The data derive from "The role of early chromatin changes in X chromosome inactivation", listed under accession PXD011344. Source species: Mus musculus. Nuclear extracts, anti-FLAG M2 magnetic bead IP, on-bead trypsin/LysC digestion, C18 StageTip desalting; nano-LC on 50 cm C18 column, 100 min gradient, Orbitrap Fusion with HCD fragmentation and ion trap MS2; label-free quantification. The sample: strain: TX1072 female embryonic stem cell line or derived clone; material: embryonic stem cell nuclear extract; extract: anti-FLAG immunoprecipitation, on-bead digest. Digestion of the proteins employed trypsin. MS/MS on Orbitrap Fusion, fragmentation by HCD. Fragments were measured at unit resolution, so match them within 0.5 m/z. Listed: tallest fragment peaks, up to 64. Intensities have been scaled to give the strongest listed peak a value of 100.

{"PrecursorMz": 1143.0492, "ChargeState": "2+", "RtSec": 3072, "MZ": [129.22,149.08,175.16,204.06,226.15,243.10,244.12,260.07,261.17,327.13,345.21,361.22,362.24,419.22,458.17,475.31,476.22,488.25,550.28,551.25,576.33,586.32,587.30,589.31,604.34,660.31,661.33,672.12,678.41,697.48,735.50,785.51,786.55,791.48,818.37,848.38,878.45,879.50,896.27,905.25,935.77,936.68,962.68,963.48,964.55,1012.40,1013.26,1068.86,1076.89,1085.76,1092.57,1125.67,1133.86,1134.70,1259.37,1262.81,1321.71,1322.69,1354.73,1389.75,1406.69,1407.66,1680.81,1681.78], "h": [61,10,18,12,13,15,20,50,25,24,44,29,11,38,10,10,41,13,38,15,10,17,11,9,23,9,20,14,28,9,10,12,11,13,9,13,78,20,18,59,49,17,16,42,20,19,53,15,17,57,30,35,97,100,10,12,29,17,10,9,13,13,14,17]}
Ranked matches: {"MQTDKPFDQTTISLQMGTNK selected as M+1": "85%", "MQTDKPFDQ(deam)TTISLQMGTNK": "5%"}
Mods: none; Formula: C96H158N26O34S2; Calculated mass: 2283.0875 Da; Neutral mass: 2284.084 Da (M+1 peak); Order not shown by the fragments: M1-Q2, P6-F7, Q9-T10, T11-I12, N19-K20
Peak labels (top candidate):
- y1-18, 129.22
- b2-17, 243.10
- y2-17, 244.12
- b2, 260.07
- y2, 261.17
- y3-17, 345.21
- b3, 361.22
- y3, 362.24
- y4, 419.22
- b4-18, 458.17
- b4, 476.22
- y5, 550.28
- y5 iso1, 551.25
- a5, 576.33
- b5-18, 586.32
- b5, 604.34
- y6-18, 660.31
- y6-17 or y12^2, 661.33
- y6, 678.41
- y7, 791.48
- b7, 848.38
- y8, 878.45
- y8 iso1, 879.50
- y16^2, 905.25
- y17^2, 962.68
- b8, 963.48
- b8 iso1, 964.55
- y18^2, 1013.26
- y10, 1092.57
- p-18^2, 1133.86
- y12, 1321.71
- y12 iso1, 1322.69
- b12-17, 1389.75
- b12, 1406.69
- b12 iso1, 1407.66
- y15, 1680.81
- y15 iso1, 1681.78